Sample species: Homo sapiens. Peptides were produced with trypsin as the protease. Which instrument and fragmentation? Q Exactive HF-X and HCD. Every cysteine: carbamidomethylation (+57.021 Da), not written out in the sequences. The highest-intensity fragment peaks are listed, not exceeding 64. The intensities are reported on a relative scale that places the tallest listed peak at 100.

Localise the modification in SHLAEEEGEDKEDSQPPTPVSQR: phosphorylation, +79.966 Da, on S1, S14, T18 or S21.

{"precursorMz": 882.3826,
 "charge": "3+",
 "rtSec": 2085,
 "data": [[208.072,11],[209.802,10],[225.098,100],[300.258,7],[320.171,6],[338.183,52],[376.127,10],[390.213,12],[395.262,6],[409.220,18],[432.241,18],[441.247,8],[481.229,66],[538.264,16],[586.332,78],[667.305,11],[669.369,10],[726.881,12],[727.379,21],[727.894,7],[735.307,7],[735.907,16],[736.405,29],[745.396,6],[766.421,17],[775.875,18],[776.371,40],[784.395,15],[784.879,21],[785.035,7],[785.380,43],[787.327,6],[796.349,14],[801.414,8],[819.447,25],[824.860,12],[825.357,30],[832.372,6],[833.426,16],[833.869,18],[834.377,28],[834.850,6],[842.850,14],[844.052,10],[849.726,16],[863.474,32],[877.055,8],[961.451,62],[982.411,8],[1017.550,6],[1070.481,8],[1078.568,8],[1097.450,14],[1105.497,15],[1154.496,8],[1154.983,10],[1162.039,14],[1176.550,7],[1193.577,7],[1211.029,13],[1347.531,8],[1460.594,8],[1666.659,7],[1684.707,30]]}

T18 is the site: SHLAEEEGEDKEDSQPPT[+79.9663]PVSQR. y3 at 390.213 and y5 at 586.332 will fit T18 but will not fit S21. A fit to y8^2 at 481.229, y8 at 961.451 and b15 at 1684.707 is obtained with T18 and not with S14. T18 fits b2 at 225.098, y8^2 at 481.229 and y8 at 961.451; the alternative, S1, fails to.

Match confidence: very strong
Peaks accounted for: 225.098 = b2, 320.171 = b3-18, 338.183 = b3, 376.127 = internal PPT[+79.9663], 390.213 = y3, 409.220 = b4, 432.241 = y8-98^2, 481.229 = y8^2, 538.264 = b5, 586.332 = y5, 667.305 = b6, 669.369 = y6-98, 735.307 = b13^2, 766.421 = y7-98, 796.349 = b7, 832.372 = y14^2, 842.850 = b15^2, 849.726 = p-98^3, 863.474 = y8-98, 961.451 = y8, 982.411 = b9, 1078.568 = y10-98, 1097.450 = b10, 1105.497 = y20-98^2, 1154.496 = y20^2, 1162.039 = y21-98^2, 1176.550 = y10, 1211.029 = y21^2, 1684.707 = b15